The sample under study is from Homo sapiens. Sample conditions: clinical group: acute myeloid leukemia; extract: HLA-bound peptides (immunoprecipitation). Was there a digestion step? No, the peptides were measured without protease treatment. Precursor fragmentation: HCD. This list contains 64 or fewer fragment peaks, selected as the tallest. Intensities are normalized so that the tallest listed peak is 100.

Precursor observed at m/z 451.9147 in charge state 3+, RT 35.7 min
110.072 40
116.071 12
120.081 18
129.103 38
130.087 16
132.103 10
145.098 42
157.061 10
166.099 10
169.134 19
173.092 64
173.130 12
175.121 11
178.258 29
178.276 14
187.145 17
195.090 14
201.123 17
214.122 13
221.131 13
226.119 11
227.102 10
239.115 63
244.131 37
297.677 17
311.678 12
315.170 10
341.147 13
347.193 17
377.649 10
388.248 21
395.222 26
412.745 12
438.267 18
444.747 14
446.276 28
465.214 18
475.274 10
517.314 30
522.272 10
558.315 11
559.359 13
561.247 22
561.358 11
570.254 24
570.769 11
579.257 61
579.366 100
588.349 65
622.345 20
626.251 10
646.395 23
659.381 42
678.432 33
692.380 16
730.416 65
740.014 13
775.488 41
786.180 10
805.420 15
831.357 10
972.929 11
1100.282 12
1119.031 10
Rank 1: HTPENPVIRYK
Confidence: 99%
Mods: none; Chemical formula: C61H96N18O17; Monoisotopic mass: 1352.7201 Da; Precursor mass error: +1.6 ppm; Explained intensity: 33%; Source protein: Lanosterol 14-alpha demethylase (CYP51A1, Q16850); Residues: 495-505; Protein's organism: Homo sapiens; Stretches of unproven order: H1-T2, P3-E4, I8-K11
What each peak is: 579.366 y4 | 239.115 b2 | 579.257 b5 | 775.488 y6 | 110.072 imm. H | 129.103 y1-H2O | 678.432 y5 | 561.247 b5-H2O | 388.248 y6^2 | 465.214 b4 | 130.087 y1-NH3 | 341.147 internal PEN | 558.315 y9^2 | 561.358 y4-H2O